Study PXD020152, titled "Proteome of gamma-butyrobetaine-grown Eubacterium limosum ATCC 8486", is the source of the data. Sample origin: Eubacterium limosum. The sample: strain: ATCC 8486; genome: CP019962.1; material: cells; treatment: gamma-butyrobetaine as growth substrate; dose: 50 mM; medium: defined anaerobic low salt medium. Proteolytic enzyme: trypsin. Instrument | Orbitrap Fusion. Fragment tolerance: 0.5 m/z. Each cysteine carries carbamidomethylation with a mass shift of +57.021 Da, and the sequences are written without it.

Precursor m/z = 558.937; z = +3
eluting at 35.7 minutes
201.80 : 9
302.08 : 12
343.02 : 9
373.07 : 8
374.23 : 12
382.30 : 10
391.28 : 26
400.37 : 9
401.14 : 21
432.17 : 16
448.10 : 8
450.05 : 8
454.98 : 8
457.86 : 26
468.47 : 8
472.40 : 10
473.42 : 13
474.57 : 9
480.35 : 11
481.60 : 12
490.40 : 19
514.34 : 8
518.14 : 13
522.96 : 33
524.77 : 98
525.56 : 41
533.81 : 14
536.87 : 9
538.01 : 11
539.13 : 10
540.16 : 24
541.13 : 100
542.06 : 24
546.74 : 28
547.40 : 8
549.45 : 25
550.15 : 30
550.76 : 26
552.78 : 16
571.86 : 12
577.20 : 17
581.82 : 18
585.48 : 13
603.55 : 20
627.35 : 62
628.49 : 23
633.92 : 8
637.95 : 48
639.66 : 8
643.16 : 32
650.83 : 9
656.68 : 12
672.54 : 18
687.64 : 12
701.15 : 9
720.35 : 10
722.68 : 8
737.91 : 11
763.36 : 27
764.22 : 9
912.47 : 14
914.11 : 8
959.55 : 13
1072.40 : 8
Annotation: 302.08: b3 | 343.02: b7++ | 382.30: y6++ | 401.14: b4 | 432.17: y7++ | 448.10: y4 | 514.34: b5 | 524.77: y9++ | 541.13: b10-H2O++ | 550.15: b10++ | 577.20: y5 | 627.35: b6 | 628.49: b6 isotope | 637.95: y11++ | 687.64: y12++ | 722.68: y13++ | 763.36: y6 | 764.22: y6 isotope | 912.47: b9
Sequences that fit:
* DDAVLIGEVWEDASR - firm, 99%
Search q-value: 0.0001 | Order not fixed by the main ion series: D12-R15